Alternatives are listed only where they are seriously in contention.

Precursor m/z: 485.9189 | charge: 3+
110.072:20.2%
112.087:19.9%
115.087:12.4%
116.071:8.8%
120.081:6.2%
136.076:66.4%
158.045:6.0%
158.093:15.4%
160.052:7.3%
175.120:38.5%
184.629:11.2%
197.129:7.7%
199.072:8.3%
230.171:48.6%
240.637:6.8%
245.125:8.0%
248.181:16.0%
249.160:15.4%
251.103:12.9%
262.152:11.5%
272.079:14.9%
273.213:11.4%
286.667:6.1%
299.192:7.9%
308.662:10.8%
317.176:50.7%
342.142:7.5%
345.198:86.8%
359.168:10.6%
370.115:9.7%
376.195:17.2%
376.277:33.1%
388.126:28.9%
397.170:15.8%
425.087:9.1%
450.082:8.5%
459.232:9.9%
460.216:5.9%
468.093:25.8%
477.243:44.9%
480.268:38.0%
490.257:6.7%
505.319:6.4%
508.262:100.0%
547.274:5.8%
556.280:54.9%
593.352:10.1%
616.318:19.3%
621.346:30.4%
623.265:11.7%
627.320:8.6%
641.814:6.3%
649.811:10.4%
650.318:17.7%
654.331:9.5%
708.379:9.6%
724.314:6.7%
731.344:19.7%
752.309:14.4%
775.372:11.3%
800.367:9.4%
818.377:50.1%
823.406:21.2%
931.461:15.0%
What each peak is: y1 (175.120) | y2 (262.152) | y3 (376.195) | y4 (477.243) | y5(2+) (317.176) | y9(2+) (556.280) | b1 (345.198) | b2 (508.262) | b3 (621.346) | b4 (708.379) | b5 (823.406) | b6(2+) (490.257) | y1-17 (158.093) | y2-17 (245.125) | y3-17 (359.168) | y4-18 (459.232) | y4-17 (460.216) | y5-17 (616.318) | y5-17(2+) (308.662) | y6-17 (731.344) | y7-17 (818.377) | y8-17 (931.461) | y9-18(2+) (547.274) | a2 (480.268) | a3 (593.352) | Imm-R-17 (112.087) | Imm-Y (136.076) | intact tag (230.171)
Best candidate: (+229.16)-DYLSN(+0.98)RTNSR
Assignment confidence: near certain, 99%
Also possible: none
Mods: a TMT 6/10/11-plex tag on the N-terminus and deamidation on N5; Calculated mass: 1454.7317 Da; Mass error: +2.2 ppm; Bond coverage: 9 of 9; Taxon: Mus musculus; Precursor neutral mass: 1454.735 Da

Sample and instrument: Taxonomy: Mus musculus. The sample: strain: C57BL/6J; material: pancreatic islets.